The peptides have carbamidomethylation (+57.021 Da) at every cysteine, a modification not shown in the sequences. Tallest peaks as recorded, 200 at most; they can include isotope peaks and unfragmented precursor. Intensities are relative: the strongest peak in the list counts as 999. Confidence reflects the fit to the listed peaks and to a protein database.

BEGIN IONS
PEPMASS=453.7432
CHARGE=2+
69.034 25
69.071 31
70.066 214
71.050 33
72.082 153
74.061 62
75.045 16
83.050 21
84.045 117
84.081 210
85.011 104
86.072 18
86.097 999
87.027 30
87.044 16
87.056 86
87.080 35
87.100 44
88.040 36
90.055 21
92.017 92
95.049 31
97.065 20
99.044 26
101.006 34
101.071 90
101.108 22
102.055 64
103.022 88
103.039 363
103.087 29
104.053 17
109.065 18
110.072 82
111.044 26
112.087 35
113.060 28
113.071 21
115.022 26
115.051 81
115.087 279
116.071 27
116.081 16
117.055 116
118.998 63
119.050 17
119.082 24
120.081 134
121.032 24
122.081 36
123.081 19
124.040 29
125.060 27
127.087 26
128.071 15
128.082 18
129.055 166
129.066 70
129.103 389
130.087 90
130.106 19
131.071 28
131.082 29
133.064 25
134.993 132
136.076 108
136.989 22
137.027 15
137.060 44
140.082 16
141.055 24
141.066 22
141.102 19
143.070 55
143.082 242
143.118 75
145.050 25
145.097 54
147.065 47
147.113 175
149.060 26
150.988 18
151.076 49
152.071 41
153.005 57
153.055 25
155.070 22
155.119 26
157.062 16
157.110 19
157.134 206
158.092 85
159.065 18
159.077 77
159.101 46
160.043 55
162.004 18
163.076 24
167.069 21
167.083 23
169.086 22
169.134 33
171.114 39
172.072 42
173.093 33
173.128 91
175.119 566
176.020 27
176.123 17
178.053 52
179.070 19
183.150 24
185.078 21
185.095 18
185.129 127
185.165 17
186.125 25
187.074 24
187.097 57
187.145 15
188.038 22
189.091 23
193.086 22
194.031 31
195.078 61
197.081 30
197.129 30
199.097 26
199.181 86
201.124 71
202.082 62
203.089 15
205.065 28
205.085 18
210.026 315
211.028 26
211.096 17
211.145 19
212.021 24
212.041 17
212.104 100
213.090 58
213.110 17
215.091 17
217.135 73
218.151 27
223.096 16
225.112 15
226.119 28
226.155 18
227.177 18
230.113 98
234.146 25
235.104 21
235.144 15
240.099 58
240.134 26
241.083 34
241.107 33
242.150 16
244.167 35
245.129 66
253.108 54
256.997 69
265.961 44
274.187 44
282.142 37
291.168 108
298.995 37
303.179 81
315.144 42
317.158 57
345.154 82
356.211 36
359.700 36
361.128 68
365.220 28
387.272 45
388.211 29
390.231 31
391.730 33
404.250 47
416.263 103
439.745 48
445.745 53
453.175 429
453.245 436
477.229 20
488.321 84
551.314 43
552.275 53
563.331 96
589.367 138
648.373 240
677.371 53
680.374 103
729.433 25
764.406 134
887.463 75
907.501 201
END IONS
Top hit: AASNFLQR (prob. 99%)
Modifications: none
Formula: C39H63N13O12
Matched intensity: 25%
Backbone bonds with an ion: 6 of 7
Protein's organism: Saccharomyces cerevisiae
Marked peaks: 84.045: immonium Q-NH3, 86.097: immonium L/I, 87.056: immonium N, 101.071: immonium Q, 112.087: immonium R-NH3, 115.087: a2, 120.081: immonium F, 143.082: b2, 157.110: y1-H2O, 158.092: y1-NH3, 175.119: y1, 176.123: y1+i, 212.104: b3-H2O, 213.110: b3-H2O+i, 230.113: b3, 303.179: y2, 416.263: y3, 563.331: y4, 677.371: y5, 764.406: y6

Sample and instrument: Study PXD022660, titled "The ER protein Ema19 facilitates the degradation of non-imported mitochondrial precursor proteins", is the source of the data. The study's record names Chlamydomonas reinhardtii and Saccharomyces cerevisiae. The study asks how the ER membrane protein Ema19 affects the fate of mitochondrial precursor proteins that fail to be imported in yeast. Conditions of this sample: material: cell lysate; medium: full medium with 2% glucose; extract: GFP-Trap co-immunoprecipitation, on-bead tryptic digest. enzyme=trypsin. Note that the instrument was Q Exactive HF. Note that fragments of known charge are reported as if singly charged.